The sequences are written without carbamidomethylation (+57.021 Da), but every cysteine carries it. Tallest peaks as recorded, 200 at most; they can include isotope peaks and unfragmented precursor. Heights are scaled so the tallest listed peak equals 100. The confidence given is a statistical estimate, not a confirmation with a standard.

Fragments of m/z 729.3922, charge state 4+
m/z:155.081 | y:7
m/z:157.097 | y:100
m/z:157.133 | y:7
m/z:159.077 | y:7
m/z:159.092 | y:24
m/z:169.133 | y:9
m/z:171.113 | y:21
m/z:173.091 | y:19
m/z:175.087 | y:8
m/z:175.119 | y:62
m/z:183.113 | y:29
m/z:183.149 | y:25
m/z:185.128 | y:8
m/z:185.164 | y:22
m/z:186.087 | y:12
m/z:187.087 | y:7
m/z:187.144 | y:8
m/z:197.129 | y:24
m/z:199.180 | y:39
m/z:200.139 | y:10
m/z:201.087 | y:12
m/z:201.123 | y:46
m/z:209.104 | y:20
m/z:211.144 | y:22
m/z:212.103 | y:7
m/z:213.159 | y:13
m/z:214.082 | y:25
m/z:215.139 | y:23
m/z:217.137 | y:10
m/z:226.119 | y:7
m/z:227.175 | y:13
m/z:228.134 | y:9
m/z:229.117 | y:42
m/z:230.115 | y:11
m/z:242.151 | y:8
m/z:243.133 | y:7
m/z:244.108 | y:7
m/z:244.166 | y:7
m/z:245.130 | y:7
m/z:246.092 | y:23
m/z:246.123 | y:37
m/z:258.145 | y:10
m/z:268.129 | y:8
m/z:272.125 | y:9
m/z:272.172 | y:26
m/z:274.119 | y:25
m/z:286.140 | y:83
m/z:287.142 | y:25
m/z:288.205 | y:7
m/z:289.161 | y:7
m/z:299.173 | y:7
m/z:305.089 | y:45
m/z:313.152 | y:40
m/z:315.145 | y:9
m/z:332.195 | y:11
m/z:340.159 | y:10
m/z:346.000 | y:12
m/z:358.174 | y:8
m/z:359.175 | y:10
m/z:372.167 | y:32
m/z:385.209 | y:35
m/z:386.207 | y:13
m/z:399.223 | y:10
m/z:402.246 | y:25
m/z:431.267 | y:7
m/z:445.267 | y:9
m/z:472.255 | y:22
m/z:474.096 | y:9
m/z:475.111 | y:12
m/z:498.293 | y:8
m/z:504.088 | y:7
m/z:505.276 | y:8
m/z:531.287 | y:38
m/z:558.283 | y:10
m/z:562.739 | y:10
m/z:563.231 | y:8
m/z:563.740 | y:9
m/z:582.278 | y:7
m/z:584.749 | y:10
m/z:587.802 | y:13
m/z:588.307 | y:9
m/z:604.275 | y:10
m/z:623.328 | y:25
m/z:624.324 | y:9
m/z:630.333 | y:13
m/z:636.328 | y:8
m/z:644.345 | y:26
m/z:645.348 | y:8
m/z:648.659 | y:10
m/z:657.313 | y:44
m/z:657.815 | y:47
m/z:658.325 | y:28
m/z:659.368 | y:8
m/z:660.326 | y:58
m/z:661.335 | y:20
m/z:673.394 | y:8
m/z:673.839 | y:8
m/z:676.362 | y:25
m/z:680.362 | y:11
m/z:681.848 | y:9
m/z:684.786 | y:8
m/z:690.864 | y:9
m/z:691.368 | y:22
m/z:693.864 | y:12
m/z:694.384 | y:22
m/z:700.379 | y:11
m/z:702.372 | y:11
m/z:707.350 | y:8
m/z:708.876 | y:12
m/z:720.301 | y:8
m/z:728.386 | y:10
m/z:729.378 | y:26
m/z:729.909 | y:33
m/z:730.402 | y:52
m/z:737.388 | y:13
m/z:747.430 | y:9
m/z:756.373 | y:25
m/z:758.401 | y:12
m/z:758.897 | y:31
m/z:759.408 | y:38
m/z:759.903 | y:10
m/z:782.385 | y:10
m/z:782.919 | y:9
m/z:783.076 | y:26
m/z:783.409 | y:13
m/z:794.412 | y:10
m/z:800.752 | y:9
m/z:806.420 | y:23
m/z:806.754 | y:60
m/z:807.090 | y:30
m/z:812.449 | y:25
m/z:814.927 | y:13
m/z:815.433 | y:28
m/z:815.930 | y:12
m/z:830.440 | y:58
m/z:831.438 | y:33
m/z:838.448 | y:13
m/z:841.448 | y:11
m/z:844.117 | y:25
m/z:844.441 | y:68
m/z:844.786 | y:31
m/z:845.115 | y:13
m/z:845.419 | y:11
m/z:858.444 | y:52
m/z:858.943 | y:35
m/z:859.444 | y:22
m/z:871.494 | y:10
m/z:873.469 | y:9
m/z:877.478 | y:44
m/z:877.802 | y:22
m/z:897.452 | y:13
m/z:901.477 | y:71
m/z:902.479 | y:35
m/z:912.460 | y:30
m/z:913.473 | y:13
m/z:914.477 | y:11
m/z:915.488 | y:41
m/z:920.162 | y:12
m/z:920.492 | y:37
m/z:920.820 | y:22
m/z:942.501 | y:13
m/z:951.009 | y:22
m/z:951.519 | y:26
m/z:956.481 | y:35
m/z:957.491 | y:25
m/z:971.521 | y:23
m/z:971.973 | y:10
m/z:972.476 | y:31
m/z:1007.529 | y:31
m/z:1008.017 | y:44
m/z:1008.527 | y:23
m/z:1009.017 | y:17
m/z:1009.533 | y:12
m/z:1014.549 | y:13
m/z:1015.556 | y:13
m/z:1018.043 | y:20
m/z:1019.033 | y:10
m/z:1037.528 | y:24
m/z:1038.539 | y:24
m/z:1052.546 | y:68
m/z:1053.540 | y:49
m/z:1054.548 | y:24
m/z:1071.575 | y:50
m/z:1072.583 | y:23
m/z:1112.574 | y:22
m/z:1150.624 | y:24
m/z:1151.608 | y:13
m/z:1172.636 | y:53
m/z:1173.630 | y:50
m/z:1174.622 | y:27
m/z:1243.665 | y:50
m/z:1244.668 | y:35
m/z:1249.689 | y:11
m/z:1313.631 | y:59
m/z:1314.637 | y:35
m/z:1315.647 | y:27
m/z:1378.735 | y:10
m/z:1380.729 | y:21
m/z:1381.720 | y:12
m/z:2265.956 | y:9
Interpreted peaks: [(157.10, "b2"), (175.12, "y1"), (212.10, "internal ATG-H2O"), (230.12, "internal ATG"), (242.15, "internal GIA"), (258.15, "a3"), (268.13, "b3-H2O"), (272.13, "internal AEA"), (286.14, "b3"), (287.14, "b3 M+1"), (289.16, "y2"), (299.17, "internal GIAG"), (385.21, "b4"), (402.25, "y3"), (498.29, "b5"), (531.29, "y4"), (660.33, "y5"), (661.34, "y5 M+1"), (680.36, "b7-H2O"), (681.85, "y13-H2O^2"), (690.86, "y13^2"), (702.37, "b14-H2O^2"), (758.90, "b15-H2O^2"), (759.41, "b15-NH3^2"), (759.90, "b15-NH3^2 M+1"), (806.42, "y23^3"), (806.75, "y23^3 M+1"), (807.09, "y23^3 M+2"), (830.44, "y7"), (831.44, "y7 M+1"), (838.45, "b25^3"), (844.12, "y24^3"), (901.48, "y8"), (902.48, "y8 M+1"), (920.16, "y26^3"), (920.49, "y26^3 M+1"), (920.82, "y26^3 M+2"), (942.50, "b19-NH3^2"), (951.01, "b19^2"), (951.52, "b19^2 M+1"), (1007.53, "b20^2"), (1014.55, "y9"), (1015.56, "y9 M+1"), (1071.58, "y10"), (1072.58, "y10 M+1"), (1172.64, "y11"), (1173.63, "y11 M+1"), (1243.67, "y12"), (1244.67, "y12 M+1"), (1380.73, "y13"), (1381.72, "y13 M+1")]
Best match: GVEVLAEAPDRGQVIHATGIAGLEELNR [0.99]
Elemental formula: C125H208N38O42
Error: +3.0 ppm
Intensity explained: 34%
Backbone bonds with an ion: 16 of 27
Protein: Oxidoreductase, FAD-binding protein (SPO3552, Q5LML1)
Location: 169-196
Organism: Ruegeria pomeroyi

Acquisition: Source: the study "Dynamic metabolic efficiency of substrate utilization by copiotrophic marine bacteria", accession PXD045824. Organisms in this study: Alteromonas macleodii and Ruegeria pomeroyi DSS-3. Experimental condition: strain: DSS-3; material: cells; medium: acetate. The protease used was trypsin. Spectra were acquired on Orbitrap Fusion.